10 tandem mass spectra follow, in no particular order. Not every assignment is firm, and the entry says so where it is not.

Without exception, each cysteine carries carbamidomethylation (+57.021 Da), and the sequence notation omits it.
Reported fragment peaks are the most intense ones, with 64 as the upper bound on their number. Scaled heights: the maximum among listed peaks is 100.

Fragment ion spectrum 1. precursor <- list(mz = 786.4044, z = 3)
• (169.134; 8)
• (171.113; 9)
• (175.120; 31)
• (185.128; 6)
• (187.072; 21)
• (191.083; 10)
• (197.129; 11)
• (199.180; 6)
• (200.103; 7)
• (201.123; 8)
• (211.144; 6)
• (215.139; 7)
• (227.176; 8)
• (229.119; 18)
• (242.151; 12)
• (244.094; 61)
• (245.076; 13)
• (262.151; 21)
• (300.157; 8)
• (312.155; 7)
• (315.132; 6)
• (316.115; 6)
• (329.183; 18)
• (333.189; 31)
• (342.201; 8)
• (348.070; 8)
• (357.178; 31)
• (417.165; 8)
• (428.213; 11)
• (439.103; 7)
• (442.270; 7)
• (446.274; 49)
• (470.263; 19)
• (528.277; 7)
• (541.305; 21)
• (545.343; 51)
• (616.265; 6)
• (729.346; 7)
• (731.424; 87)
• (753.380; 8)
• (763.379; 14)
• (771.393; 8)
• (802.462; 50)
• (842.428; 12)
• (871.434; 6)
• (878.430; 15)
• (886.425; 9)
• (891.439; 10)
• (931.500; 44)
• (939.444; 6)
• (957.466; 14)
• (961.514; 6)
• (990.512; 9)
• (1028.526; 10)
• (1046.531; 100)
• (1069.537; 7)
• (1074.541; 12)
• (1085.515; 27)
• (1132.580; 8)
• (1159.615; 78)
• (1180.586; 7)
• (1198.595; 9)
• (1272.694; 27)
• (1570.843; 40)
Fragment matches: 171.113 [internal GL] | 175.120 [y1] | 185.128 [internal LA] | 187.072 [b2] | 199.180 [internal LL-CO] | 200.103 [internal AQ] | 201.123 [internal LD-CO] | 227.176 [internal LL] | 229.119 [internal LD] | 242.151 [internal QI] | 244.094 [b3] | 245.076 [internal ED] | 262.151 [y2] | 315.132 [internal DAQ] | 316.115 [internal EDA] | 329.183 [a4] | 333.189 [y3] | 342.201 [internal ILD] | 357.178 [b4] | 417.165 [internal ATED] | 428.213 [internal DAQI] | 442.270 [a5] | 446.274 [y4] | 470.263 [b5] | 541.305 [b6] | 545.343 [y5] | 731.424 [y6] | 753.380 [b8-H2O] | 771.393 [b8] | 802.462 [y7] | 886.425 [b9] | 931.500 [y8] | 939.444 [b10-H2O] | 1028.526 [y9-H2O] | 1046.531 [y9] | 1085.515 [b11] | 1159.615 [y10] | 1180.586 [b12-H2O] | 1198.595 [b12] | 1272.694 [y11]
Top candidate: DAGLLATEDAQILDEAWVLASR
Match probability: 0.99
Theoretical neutral mass: 2356.1911 Da; Precursor mass error: +0.1 ppm; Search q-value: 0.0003; Organism: Streptomyces rimosus

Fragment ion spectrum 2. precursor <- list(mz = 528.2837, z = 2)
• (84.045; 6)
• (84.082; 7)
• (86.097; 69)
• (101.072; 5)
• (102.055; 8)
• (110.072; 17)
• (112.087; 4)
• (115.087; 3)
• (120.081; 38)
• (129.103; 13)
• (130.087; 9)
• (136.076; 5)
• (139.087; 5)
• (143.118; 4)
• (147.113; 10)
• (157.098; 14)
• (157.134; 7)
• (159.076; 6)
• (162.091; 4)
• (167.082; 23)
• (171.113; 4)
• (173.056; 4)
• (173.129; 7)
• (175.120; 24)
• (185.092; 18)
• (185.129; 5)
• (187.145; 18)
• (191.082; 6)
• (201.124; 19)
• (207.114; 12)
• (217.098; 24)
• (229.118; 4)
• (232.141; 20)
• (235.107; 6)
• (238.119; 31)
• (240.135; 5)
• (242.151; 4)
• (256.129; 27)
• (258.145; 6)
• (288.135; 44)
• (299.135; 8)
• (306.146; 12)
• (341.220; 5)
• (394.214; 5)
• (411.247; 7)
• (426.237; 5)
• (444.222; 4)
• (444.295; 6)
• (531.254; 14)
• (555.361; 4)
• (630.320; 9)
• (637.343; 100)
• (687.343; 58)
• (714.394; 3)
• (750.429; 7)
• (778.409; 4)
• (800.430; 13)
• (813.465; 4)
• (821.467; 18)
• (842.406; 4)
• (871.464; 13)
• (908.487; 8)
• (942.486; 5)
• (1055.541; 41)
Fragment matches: 84.045 [imm. E-H2O] | 86.097 [imm. L/I] | 102.055 [imm. E] | 110.072 [imm. H] | 112.087 [imm. R-NH3] | 120.081 [imm. F] | 157.134 [internal AL-CO] | 159.076 [internal SA] | 175.120 [y1] | 185.129 [internal AL] | 207.114 [a2] | 217.098 [b2-H2O] | 235.107 [b2] | 288.135 [b3-H2O] | 306.146 [b3] | 411.247 [y3] | 637.343 [y5] | 750.429 [y6] | 821.467 [y7]
Top candidate: FSALPEHVR
Match probability: 0.99
Theoretical neutral mass: 1054.5560 Da; Precursor mass error: -3.0 ppm; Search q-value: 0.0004; Organism: Streptomyces rimosus

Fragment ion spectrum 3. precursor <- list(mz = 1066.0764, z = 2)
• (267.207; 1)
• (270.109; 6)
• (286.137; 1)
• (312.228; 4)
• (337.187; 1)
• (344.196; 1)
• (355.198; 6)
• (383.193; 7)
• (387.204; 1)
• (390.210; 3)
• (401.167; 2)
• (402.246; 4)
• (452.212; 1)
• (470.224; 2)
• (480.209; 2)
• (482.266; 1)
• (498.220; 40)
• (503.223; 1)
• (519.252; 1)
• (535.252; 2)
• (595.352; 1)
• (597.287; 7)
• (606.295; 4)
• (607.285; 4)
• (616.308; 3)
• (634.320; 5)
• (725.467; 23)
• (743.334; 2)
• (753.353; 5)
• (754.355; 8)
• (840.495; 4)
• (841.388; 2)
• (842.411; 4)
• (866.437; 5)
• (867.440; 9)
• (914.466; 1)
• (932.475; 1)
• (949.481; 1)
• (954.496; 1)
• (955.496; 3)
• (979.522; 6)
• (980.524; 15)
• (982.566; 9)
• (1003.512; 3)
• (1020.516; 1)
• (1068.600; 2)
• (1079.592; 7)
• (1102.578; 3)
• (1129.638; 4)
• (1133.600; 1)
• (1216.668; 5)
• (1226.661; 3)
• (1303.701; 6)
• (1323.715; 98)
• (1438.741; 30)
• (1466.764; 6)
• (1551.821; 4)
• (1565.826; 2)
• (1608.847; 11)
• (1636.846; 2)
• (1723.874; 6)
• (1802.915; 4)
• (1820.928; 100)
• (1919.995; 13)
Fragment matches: 312.228 [b3] | 390.210 [y4] | 519.252 [y5] | 753.353 [y7] | 866.437 [y8] | 979.522 [y9]
Top candidate: IVVPDGLDPFVLLFSESAGR
Match probability: 0.90
Theoretical neutral mass: 2130.1361 Da; Precursor mass error: +1.0 ppm; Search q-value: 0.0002; Organism: Streptomyces rimosus

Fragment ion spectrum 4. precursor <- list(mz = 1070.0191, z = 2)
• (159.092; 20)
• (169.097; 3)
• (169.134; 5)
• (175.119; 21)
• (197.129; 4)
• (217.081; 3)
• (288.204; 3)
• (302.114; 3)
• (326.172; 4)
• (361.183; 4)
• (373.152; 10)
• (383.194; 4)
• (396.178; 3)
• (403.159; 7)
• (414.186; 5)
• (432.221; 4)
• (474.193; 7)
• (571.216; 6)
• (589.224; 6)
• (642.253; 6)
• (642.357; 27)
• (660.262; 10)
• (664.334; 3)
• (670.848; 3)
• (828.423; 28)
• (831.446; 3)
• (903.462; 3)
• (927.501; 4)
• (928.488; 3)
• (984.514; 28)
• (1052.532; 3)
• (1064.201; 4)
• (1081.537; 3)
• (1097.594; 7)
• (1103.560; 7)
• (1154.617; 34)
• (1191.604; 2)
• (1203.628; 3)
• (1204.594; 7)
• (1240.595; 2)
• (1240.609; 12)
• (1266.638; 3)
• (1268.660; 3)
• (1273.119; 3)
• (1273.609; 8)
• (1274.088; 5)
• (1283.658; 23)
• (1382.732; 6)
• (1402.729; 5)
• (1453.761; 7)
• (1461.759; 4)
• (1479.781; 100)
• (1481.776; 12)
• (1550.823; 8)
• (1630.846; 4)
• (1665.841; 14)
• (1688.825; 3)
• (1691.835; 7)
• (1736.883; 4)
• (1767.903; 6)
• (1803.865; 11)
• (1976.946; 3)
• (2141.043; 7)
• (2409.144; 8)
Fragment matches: 159.092 [imm. W] | 169.097 [internal AP] | 169.134 [internal PV-CO] | 175.119 [y1] | 197.129 [internal PV] | 217.081 [b2] | 302.114 [internal DW] | 326.172 [internal PVE] | 361.183 [y3] | 373.152 [internal DWA] | 383.194 [internal DAPV] | 403.159 [b3] | 432.221 [y4] | 474.193 [b4] | 571.216 [b5-H2O] | 589.224 [b5] | 642.253 [b6-H2O] | 642.357 [y6] | 660.262 [b6] | 828.423 [y8] | 927.501 [y9] | 984.514 [y10] | 1097.594 [y11] | 1154.617 [y12] | 1266.638 [y13-NH3] | 1283.658 [y13] | 1382.732 [y14] | 1461.759 [y15-H2O] | 1479.781 [y15] | 1550.823 [y16] | 1665.841 [y17] | 1736.883 [y18]
Top candidate: TDWADAPVEGLGVGEPLAADR
Match probability: 0.99
Theoretical neutral mass: 2138.0280 Da; Precursor mass error: -2.0 ppm; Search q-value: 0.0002; Organism: Streptomyces rimosus

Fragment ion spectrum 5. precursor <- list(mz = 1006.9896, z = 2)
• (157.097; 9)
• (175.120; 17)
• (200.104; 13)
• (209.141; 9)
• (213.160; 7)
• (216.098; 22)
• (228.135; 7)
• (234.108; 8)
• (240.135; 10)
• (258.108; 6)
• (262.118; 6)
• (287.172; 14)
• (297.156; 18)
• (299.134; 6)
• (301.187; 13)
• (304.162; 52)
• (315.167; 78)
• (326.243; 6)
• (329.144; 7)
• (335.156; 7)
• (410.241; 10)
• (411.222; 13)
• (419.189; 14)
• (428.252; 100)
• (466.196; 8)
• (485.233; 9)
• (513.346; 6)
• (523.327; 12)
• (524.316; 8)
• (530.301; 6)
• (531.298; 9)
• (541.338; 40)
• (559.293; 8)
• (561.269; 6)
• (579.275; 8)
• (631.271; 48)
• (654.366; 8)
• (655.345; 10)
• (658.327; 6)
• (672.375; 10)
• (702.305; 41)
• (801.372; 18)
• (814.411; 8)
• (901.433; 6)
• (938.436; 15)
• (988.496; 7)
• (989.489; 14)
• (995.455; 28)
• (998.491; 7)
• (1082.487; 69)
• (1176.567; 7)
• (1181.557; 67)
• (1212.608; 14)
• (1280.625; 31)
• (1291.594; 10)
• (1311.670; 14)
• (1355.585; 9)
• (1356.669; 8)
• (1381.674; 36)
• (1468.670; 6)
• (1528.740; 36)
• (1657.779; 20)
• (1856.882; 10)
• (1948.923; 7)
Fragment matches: 157.097 [b2] | 175.120 [y1] | 200.104 [internal AQ] | 228.135 [b3] | 258.108 [internal QE] | 304.162 [y2] | 329.144 [internal AQE] | 419.189 [y3] | 485.233 [b5] | 631.271 [y5] | 702.305 [y6] | 801.372 [y7] | 814.411 [b8-H2O] | 938.436 [y8] | 995.455 [y9] | 1082.487 [y10] | 1181.557 [y11] | 1212.608 [b12] | 1280.625 [y12] | 1311.670 [b13] | 1381.674 [y13] | 1528.740 [y14] | 1657.779 [y15] | 1856.882 [y17]
Top candidate: GVAQEFTVVSGHVAPDDER
Match probability: 0.99
Theoretical neutral mass: 2011.9599 Da; Precursor mass error: +2.3 ppm; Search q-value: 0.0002; Organism: Streptomyces rimosus

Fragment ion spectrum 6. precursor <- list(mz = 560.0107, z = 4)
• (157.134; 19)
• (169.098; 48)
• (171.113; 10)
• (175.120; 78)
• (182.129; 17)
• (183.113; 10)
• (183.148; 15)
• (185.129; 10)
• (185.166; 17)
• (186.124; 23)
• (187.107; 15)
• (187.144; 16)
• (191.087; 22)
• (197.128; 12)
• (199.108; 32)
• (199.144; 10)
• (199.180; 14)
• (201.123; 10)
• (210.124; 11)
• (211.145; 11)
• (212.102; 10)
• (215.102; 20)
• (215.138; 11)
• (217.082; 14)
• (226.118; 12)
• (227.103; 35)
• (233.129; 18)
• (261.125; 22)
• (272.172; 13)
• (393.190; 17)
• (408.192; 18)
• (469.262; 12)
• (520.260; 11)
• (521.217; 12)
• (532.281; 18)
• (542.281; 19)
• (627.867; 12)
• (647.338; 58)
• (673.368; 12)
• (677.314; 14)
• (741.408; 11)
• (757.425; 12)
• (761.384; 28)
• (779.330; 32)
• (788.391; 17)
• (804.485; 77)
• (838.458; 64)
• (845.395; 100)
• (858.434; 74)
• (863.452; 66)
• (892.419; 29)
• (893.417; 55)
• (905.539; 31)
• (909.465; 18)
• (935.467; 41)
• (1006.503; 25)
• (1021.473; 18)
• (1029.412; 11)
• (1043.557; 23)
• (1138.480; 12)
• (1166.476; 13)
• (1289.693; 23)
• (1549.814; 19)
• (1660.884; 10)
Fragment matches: 175.120 [y1] | 187.144 [a2] | 197.128 [b2-H2O] | 215.138 [b2] | 521.217 [y4] | 677.314 [y6] | 845.395 [y8]
Top candidate: ITFGHCAPEEHLPAGVECGR
Match probability: 0.90
Theoretical neutral mass: 2236.0154 Da; Precursor mass error: -0.7 ppm; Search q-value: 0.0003; Organism: Streptomyces rimosus

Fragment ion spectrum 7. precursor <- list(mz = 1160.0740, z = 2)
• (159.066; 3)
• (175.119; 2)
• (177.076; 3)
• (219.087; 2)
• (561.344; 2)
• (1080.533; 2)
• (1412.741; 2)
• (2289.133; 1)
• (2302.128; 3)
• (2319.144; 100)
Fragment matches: 175.119 [y1] | 1412.741 [y13] | 2319.144 [parent]
Top candidate: FRQEVCSPPVAAMSGEWVLR
Match probability: 0.60
Competing matches: other, 0.40

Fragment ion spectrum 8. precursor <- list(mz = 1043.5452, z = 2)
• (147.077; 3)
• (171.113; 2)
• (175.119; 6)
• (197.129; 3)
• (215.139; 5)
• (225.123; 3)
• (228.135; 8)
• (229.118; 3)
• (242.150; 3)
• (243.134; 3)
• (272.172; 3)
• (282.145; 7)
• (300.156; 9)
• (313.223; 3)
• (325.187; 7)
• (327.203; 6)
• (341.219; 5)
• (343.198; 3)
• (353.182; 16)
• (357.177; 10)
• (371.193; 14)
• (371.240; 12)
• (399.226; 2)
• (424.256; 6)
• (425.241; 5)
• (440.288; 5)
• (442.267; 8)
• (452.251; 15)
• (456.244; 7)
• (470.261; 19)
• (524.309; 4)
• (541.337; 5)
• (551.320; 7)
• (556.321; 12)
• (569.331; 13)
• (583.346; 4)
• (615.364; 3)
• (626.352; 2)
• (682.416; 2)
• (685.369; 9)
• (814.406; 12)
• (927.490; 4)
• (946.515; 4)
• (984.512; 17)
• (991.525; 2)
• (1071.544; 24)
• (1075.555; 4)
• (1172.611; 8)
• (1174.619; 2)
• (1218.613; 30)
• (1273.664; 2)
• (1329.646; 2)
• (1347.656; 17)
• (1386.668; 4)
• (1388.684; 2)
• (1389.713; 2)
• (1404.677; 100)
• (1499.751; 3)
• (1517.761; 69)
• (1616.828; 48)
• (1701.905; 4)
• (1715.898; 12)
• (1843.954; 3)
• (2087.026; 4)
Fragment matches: 171.113 [internal IG] | 175.119 [y1] | 197.129 [internal PV] | 215.139 [a2] | 225.123 [b2-H2O] | 228.135 [internal GAV] | 242.150 [internal IGA] | 243.134 [b2] | 282.145 [b3-H2O] | 300.156 [b3] | 325.187 [internal QPV] | 327.203 [internal GAVV] | 341.219 [internal IGAV] | 343.198 [a4] | 353.182 [b4-H2O] | 371.193 [b4] | 371.240 [y3] | 399.226 [internal VLGE] | 442.267 [a5] | 452.251 [b5-H2O] | 470.261 [b5] | 541.337 [a6] | 551.320 [b6-H2O] | 556.321 [y5] | 569.331 [b6] | 682.416 [b7] | 685.369 [y6] | 814.406 [y7] | 927.490 [y8] | 984.512 [y9] | 1071.544 [y10] | 1218.613 [y11] | 1329.646 [y12-H2O] | 1347.656 [y12] | 1386.668 [y13-H2O] | 1404.677 [y13] | 1499.751 [y14-H2O] | 1517.761 [y14] | 1616.828 [y15] | 1715.898 [y16] | 1843.954 [y18]
Top candidate: EIGAVVLGEFSGIEEGQPVR
Match probability: 0.99
Theoretical neutral mass: 2085.0742 Da; Precursor mass error: +0.8 ppm; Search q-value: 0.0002; Organism: Streptomyces rimosus

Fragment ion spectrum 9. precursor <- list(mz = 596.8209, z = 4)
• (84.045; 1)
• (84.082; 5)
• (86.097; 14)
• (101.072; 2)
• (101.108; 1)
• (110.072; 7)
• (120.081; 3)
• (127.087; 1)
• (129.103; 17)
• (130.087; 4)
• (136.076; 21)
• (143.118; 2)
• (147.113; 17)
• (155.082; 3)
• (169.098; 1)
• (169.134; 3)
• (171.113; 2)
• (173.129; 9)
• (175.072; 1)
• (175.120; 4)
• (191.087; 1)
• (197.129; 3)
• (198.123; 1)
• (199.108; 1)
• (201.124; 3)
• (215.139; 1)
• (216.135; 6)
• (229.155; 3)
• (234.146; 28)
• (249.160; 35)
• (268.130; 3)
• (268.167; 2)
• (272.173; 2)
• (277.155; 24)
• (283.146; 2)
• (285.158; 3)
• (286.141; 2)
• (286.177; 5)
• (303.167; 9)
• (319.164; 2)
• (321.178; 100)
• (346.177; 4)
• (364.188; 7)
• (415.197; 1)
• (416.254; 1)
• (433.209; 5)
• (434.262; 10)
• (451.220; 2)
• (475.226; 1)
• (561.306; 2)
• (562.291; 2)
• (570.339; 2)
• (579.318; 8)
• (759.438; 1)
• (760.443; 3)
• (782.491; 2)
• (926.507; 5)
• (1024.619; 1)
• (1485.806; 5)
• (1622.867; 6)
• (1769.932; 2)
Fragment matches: 84.045 [imm. E-H2O] | 86.097 [imm. L/I] | 110.072 [imm. H] | 120.081 [imm. F] | 173.129 [a2] | 175.120 [y1] | 201.124 [b2] | 1485.806 [y14] | 1622.867 [y15] | 1769.932 [y16]
Top candidate: TVVDVTFHGEAATRPVISELSR
Match probability: 0.60
Competing matches: GLDALVERSETVRTAAGPWLDK, 0.15; other, 0.25
More than one sequence is compatible with the scan.

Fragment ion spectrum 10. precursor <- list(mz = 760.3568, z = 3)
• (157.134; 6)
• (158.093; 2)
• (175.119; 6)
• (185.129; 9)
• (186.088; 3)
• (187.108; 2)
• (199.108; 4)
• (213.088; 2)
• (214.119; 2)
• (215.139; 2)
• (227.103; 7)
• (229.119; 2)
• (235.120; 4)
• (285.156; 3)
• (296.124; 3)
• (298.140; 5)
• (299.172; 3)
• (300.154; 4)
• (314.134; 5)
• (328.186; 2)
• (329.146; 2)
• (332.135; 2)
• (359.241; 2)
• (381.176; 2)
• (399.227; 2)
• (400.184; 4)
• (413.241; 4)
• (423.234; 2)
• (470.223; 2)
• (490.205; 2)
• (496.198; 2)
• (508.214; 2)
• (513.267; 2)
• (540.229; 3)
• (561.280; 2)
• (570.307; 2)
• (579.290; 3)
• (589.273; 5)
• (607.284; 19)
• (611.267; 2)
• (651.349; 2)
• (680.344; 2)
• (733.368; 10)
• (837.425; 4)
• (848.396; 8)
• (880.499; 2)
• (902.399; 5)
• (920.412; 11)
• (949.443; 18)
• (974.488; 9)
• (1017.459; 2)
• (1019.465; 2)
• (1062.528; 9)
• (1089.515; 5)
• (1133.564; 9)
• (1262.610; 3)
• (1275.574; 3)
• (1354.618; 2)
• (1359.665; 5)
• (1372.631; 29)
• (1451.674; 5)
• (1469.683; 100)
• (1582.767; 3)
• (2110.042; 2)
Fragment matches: 158.093 [y1-NH3] | 175.119 [y1] | 235.120 [b2] | 296.124 [internal PTD-H2O] | 298.140 [internal PEA] | 314.134 [internal PTD] | 332.135 [b3-H2O] | 423.234 [y3] | 470.223 [internal PDSAV] | 490.205 [b5-H2O] | 508.214 [b5] | 540.229 [internal PTDPE] | 570.307 [y4] | 579.290 [a6] | 589.273 [b6-H2O] | 607.284 [b6] | 611.267 [internal PTDPEA] | 733.368 [y5] | 848.396 [y6] | 902.399 [b9-H2O] | 920.412 [b9] | 949.443 [y7] | 1017.459 [b10] | 1062.528 [y8] | 1133.564 [y9] | 1262.610 [y10] | 1359.665 [y11]
Top candidate: HPDSAVPTDPEALTDYFTFR
Match probability: 0.99
Theoretical neutral mass: 2278.0542 Da; Precursor mass error: -2.5 ppm; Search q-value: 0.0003; Organism: Streptomyces rimosus

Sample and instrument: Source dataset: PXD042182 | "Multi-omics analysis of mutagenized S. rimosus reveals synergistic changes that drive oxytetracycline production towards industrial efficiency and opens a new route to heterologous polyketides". The analysed material came from Streptomyces rimosus subsp. rimosus. The proteins underwent trypsin digestion. The instrument in this experiment was Q Exactive HF. These are deconvoluted peaks, so an ion of higher charge, the precursor included, can appear at its 1+ m/z.